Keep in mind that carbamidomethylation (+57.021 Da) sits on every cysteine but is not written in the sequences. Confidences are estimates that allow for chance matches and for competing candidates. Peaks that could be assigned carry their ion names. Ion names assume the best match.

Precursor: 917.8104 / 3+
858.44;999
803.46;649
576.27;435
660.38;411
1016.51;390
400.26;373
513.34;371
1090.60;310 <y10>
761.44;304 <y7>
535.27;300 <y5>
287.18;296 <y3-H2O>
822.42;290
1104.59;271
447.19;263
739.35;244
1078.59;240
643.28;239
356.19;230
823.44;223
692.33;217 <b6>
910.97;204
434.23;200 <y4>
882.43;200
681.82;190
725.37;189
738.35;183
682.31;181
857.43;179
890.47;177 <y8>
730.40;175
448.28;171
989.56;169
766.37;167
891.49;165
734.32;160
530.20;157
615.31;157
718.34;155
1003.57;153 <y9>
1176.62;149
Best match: FSNLETGQVATIDATISLELITEASK (0.90)
Matched intensity: 19% | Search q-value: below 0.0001 | Precursor neutral mass: 2750.409 Da

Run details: Biological source: Flavobacterium sp. F52. Cultures harvested at mid-late growth, lysed by boiling in LDS buffer, single SDS-PAGE gel band excised, reduced/alkylated, trypsin digested; nanoLC-ESI-MS/MS on Orbitrap Fusion, 60 min gradient, 25 cm column; MaxQuant LFQ. Experimental condition: strain: DSM2064 (UW101); material: whole cells; medium: minimal A medium with xyloglucan. Digestion protease: trypsin. The instrument used was Orbitrap Fusion.